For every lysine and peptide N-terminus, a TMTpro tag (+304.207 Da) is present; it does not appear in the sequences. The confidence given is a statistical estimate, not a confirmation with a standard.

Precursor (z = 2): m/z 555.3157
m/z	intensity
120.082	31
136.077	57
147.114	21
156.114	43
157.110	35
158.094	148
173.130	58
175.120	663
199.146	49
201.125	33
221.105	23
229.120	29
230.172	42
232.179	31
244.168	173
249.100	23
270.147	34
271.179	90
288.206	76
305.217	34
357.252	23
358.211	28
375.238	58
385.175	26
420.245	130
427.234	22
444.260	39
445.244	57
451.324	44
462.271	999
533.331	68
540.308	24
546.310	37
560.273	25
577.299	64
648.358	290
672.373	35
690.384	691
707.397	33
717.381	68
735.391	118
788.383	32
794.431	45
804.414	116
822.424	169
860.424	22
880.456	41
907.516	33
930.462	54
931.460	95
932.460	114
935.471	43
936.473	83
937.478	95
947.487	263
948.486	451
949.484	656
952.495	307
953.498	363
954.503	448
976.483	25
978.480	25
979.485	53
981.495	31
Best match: DLDSSLR
Confidence: 99%
Lower-ranked matches: none close
Mods: only the fixed ones | Chemical formula: C40[13C]7H81N11[15N]2O17 | Theoretical neutral mass: 1108.6049 Da | Explained intensity: 52% | Observed mass: 1108.617 Da
Matched peaks: y1-18 = 157.110 | y1-17 = 158.094 | SL-28 internal = 173.130 | y1 = 175.120 | SL internal = 201.125 | LD internal = 229.120 | y2-17 = 271.179 | y2 = 288.206 | whole tag = 305.217 | y3-17 = 358.211 | y3 = 375.238 | b1 = 420.245 | y4-18 = 444.260 | y4-17 = 445.244 | y4 = 462.271 | b2 = 533.331 | p-18^2+ = 546.310 | y5-17 = 560.273 | y5 = 577.299 | b3 = 648.358 | y6-18 = 672.373 | y6 = 690.384 | a4 = 707.397 | b4-18 = 717.381 | b4 = 735.391 | a5 = 794.431 | b5-18 = 804.414 | b5 = 822.424

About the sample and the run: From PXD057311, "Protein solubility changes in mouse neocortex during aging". Source species: Mus musculus. Conditions of this sample: run type: fraction series; material: neocortex; fraction: basic pH fraction 42. Proteins were subjected to digestion with trypsin. Which instrument and fragmentation? Orbitrap Exploris 480 and HCD.